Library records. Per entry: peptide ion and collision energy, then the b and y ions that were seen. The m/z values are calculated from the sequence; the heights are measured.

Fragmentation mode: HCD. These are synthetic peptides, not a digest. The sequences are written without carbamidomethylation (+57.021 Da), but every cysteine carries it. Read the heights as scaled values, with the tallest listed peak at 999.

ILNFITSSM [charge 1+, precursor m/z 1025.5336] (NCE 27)
150.058 5 y1+
227.175 75 b2+
237.090 32 y2+
324.122 28 y3+
341.218 469 b3+
425.170 52 y4+
488.287 999 b4+
538.254 66 y5+
601.371 256 b5+
685.323 20 y6+
702.419 125 b6+
789.451 47 b7+
799.365 20 y7+
876.483 35 b8+
912.450 5 y8+

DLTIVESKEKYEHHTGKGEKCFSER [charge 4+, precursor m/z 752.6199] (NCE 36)
175.119 419 y1+
229.118 869 b2+
330.166 544 b3+
538.262 147 y4+
649.812 398 y11++
698.293 352 y5+
718.341 448 y12++
779.706 585 y19+++
786.870 363 y13++
822.720 393 y20+++
826.388 258 y6+
855.743 999 y21+++
893.438 227 y22+++
927.120 354 y23+++
932.923 356 y15++
996.971 428 y16++
1012.452 379 y8+
1061.492 295 y17++
1125.540 146 y18++
1169.056 280 y19++
1197.568 181 y10+
1233.577 194 y20++
1298.616 246 y11+

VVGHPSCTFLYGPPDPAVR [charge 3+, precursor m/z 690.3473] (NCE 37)
175.119 166 y1+
199.144 16 b2+
327.682 55 y6++
376.208 255 y7++
393.224 94 b4+
442.277 999 y4+
577.309 22 b6+
654.357 234 y6+
737.340 27 b7+
751.410 229 y7+
808.431 285 y8+
838.388 85 b8+
898.427 21 b17++
971.495 148 y9+
985.456 165 b9+
1084.579 32 y10+
1098.540 102 b10+

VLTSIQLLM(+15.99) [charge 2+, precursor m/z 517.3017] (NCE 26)
166.053 999 y1+
213.160 295 b2+
279.137 351 y2+
314.207 54 b3+
392.221 206 y3+
401.239 36 b4+
514.324 53 b5+
520.280 191 y4+
633.364 34 y5+
642.382 126 b6+
720.396 45 y6+
755.466 197 b7+
821.444 227 y7+
868.550 85 b8+
934.528 37 y8+

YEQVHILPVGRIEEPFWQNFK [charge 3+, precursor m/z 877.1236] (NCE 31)
147.113 245 y1+
293.113 289 b2+
294.181 307 y2+
408.224 408 y3+
421.172 999 b3+
483.745 45 y7++
520.240 259 b4+
536.283 188 y4+
646.859 66 b11++
657.299 634 b5+
722.362 139 y5+
767.922 88 b13++
770.383 492 b6+
775.891 61 y12++
825.425 75 y13++
832.444 273 b14++
869.430 52 y6+
873.952 879 y14++
880.970 55 b15++
883.467 360 b7+
930.494 847 y15++
954.504 435 b16++
966.483 312 y7+
987.036 628 y16++
1047.544 274 b17++
1055.565 823 y17++
1095.526 88 y8+
1105.099 198 y18++
1111.573 99 b18++
1168.595 156 b19++
1242.129 44 b20++
1337.652 42 y10+
1663.880 41 b14+
1746.896 56 y14+

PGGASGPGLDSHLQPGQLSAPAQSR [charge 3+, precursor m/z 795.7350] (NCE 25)
155.081 18 b2+
212.103 68 b3+
283.140 156 b4+
370.172 97 b5+
427.194 55 b6+
517.239 133 b12++
556.296 633 y11++
558.299 166 y5+
573.781 175 b13++
581.268 27 b8+
620.326 112 y12++
629.337 84 y6+
637.810 999 b14++
676.868 22 y13++
686.336 23 b15++
694.352 31 b9+
714.847 50 b16++
716.369 231 y7+
778.876 255 b17++
788.913 271 y15++
809.379 132 b10+
829.453 132 y8+
835.418 245 b18++
846.427 82 y16++
878.934 76 b19++
914.453 133 b20++
931.479 24 y18++
957.511 28 y9+
980.006 333 y19++
1008.516 333 y20++
1014.533 30 y10+
1033.470 53 b12+
1052.032 325 y21++
1062.527 25 b23++
1087.551 29 y22++
1111.585 726 y11+
1116.062 97 y23++
1144.573 138 y24++
1146.554 93 b13+
1239.644 100 y12+
1274.612 287 b14+

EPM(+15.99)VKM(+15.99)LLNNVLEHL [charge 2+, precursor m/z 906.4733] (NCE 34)
132.102 15 y1+
227.103 47 b2+
269.161 999 y2+
374.138 76 b3+
398.203 320 y3+
473.206 29 b4+
511.287 210 y4+
601.799 19 b10++
610.356 106 y5+
670.374 46 y11++
719.908 25 y12++
724.399 73 y6+
793.426 39 y13++
838.442 126 y7+
840.926 36 b14++
841.952 41 y14++
951.526 119 y8+
1064.610 115 y9+
1202.591 25 b10+
1211.645 93 y10+
1339.740 59 y11+

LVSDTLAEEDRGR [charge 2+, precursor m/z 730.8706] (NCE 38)
175.119 267 y1+
213.160 474 b2+
232.140 424 y2+
300.192 52 b3+
381.180 32 y6++
388.242 653 y3+
415.219 72 b4+
416.699 84 y7++
473.241 130 y8++
503.268 116 y4+
516.266 110 b5+
523.765 999 y9++
581.278 91 y10++
624.794 281 y11++
629.350 23 b6+
632.311 84 y5+
674.329 168 y12++
761.354 73 y6+
832.391 109 y7+
945.475 57 y8+
1046.522 69 y9+
1229.601 30 b11+
1248.582 90 y11+

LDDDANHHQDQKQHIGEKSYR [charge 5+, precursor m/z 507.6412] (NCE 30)
175.119 109 y1+
213.111 25 y3++
229.118 465 b2+
277.158 50 y4++
338.182 66 y2+
341.680 20 y5++
344.145 62 b3+
370.190 207 y6++
415.895 58 y10+++
425.214 295 y3+
426.732 492 y7++
458.581 281 y11+++
459.172 45 b4+
495.262 207 y8++
496.923 54 y12+++
539.609 187 y13+++
553.309 173 y4+
559.291 134 y9++
561.580 363 b14+++
581.231 261 b10++
585.296 448 y14+++
623.339 181 y10++
630.982 320 y15+++
668.996 285 y16+++
682.352 137 y5+
687.368 228 y11++
692.675 478 y17+++
709.308 36 b12++
731.018 669 y18+++
739.373 999 y6+
744.881 152 y12++
769.360 107 y19+++
808.911 74 y13++
852.457 156 y7+
877.440 83 y14++
989.516 63 y8+

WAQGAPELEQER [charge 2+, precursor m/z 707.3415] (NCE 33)
175.119 128 y1+
258.124 179 b2+
304.162 30 y2+
386.182 137 b3+
432.220 124 y3+
443.204 39 b4+
450.725 162 y7++
486.243 62 y8++
514.241 58 b5+
561.263 106 y4+
674.347 186 y5+
803.389 63 y6+
900.442 999 y7+
971.479 111 y8+
1028.501 378 y9+
1156.559 112 y10+
1227.596 88 y11+

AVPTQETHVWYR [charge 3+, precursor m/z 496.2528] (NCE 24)
171.113 150 b2+
175.119 10 y1+
312.169 6 y4++
338.182 15 y2+
380.698 7 y5++
431.222 39 y6++
482.248 3 b9++
495.743 19 y7++
524.262 52 y3+
559.773 84 y8++
610.296 131 y9++
623.330 34 y4+
658.823 999 y10++
760.389 17 y5+
861.437 17 y6+
990.479 13 y7+
1118.538 13 y8+
1219.585 3 y9+

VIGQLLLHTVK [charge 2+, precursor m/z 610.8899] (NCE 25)
147.113 110 y1+
213.160 460 b2+
246.181 55 y2+
270.181 59 b3+
347.229 118 y3+
398.240 124 b4+
437.779 3 b8++
476.303 47 y8++
484.288 191 y4+
488.303 23 b9++
504.814 780 y9++
511.324 99 b5+
537.837 4 b10++
561.356 375 y10++
597.372 208 y5+
624.408 73 b6+
710.456 282 y6+
737.492 34 b7+
823.540 290 y7+
874.551 58 b8+
951.599 66 y8+
975.599 39 b9+
1008.620 999 y9+
1074.667 57 b10+
1121.704 29 y10+

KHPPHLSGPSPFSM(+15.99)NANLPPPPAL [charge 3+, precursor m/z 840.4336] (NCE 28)
132.102 98 y1+
266.161 95 b2+
300.192 367 y3+
397.245 804 y4+
460.267 229 b4+
494.297 458 y5+
591.350 636 y6+
851.412 127 b16++
908.433 293 b17++
964.975 999 b18++
1013.502 280 b19++
1030.517 124 y20++
1062.028 325 b20++
1110.555 109 b21++
1194.599 78 b23++